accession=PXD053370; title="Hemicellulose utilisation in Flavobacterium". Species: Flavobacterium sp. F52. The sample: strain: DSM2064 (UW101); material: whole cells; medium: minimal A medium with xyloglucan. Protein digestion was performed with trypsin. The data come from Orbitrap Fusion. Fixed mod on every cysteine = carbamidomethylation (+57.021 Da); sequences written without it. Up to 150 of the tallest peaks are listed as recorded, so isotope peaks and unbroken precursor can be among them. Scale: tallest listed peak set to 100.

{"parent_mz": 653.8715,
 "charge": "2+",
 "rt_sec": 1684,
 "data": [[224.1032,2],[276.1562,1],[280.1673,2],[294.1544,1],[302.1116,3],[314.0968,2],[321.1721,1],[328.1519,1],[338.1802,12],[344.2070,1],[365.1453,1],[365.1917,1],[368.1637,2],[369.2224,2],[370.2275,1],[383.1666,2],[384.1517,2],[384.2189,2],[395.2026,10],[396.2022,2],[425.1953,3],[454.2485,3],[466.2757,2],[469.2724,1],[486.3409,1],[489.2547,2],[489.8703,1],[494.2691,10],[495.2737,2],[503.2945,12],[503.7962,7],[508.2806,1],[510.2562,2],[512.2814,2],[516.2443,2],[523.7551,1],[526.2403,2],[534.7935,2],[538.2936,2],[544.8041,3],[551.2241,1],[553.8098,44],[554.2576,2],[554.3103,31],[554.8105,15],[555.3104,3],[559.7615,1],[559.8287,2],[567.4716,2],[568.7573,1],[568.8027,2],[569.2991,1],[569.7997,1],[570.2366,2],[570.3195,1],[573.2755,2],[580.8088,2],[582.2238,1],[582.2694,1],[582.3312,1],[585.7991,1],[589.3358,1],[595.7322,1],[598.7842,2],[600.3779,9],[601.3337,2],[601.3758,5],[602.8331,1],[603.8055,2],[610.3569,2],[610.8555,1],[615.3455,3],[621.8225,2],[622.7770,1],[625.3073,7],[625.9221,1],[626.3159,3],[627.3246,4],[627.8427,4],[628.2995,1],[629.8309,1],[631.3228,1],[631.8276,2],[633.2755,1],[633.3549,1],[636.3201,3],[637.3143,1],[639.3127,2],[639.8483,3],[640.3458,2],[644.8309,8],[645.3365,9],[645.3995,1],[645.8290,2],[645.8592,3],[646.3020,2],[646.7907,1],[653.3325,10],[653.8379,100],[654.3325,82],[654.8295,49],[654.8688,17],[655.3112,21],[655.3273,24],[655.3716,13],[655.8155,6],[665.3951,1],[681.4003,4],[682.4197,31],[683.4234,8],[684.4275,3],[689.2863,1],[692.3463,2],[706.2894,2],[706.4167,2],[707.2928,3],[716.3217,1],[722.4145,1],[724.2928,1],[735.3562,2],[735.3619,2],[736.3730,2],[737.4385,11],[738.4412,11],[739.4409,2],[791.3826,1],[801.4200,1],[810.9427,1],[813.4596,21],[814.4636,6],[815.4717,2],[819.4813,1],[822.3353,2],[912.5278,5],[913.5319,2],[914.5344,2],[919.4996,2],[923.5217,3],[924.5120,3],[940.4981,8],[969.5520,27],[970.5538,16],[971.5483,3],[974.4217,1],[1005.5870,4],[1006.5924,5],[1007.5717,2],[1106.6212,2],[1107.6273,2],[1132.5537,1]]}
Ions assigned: y(6) (682.4197), y(7) +M (813.4596), y(8) +V (912.5278), y(9) +G (969.5520), y(10) +H (1106.6212), y(10)++ (553.8098), y(11)++ +I (610.3569), b(3) +SIH (338.1802), b(4) +G (395.2026), b(5) +V (494.2691), b(6) +M (625.3073), y(4)-NH3 (469.2724), y(6)-NH3 (665.3951), y(10)-H2O++ (544.8041), y(11)-H2O++ (601.3337), a(5) (466.2757), internal HGV (294.1544), internal HGVM (425.1953), b(4) M+1 (396.2022), b(5) M+1 (495.2737), y(10)++ M+1 (554.3103), y(10)++ M+2 (554.8105), y(10)++ M+3 (555.3104), y(11)++ M+1 (610.8555), b(6) M+1 (626.3159), y(6) M+1 (683.4234), y(6) M+2 (684.4275), y(7) M+1 (814.4636), y(7) M+2 (815.4717), y(8) M+1 (913.5319), y(8) M+2 (914.5344), y(9) M+1 (970.5538), y(10) M+1 (1107.6273)
Interpretation: SIHGVMPVTIPR
Est. probability: 0.90
Formula: C58H99N17O15S
Monoisotopic mass: 1305.7227 Da
Precursor error: +4.4 ppm
Share of listed intensity explained: 33%